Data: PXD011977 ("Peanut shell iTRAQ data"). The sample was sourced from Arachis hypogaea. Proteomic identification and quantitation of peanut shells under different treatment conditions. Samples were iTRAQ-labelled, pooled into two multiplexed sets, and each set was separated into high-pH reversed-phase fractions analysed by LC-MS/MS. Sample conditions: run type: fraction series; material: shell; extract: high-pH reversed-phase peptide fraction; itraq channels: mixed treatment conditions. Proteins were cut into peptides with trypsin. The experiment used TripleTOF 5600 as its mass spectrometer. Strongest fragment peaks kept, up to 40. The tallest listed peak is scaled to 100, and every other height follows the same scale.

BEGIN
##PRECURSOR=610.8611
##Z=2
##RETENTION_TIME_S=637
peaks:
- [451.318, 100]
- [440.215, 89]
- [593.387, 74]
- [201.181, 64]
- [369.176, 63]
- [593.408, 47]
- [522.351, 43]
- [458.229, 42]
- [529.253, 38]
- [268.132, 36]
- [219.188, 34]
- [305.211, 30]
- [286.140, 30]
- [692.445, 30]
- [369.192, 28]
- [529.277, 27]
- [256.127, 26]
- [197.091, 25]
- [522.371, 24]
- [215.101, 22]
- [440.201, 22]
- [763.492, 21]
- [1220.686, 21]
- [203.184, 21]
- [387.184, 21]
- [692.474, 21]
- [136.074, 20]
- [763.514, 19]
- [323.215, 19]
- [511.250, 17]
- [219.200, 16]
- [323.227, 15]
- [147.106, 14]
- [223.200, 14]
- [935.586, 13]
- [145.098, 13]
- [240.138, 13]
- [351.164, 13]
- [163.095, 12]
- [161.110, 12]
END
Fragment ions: 197.091: b2-H2O, 215.101: b2, 268.132: b3-H2O, 286.140: b3, 305.211: cleaved tag, 369.176: b4-H2O, 387.184: b4, 440.215: b5-H2O, 451.318: y1, 458.229: b5, 511.250: b6-H2O, 522.351: y2, 529.253: b6, 593.387: y3, 692.474: y4, 763.492: y5, 935.586: y7
Candidates:
#1 [Acetyl]-ATATAAVAAK[iTRAQ8plex]	secure
Mods: acetylation on the N-terminus and an iTRAQ 8-plex tag on K10
Precursor mass error: -0.2 ppm
Bond coverage: 8 of 9
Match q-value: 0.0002
Observed mass: 1219.708 Da
Order taken from the database: A1-T2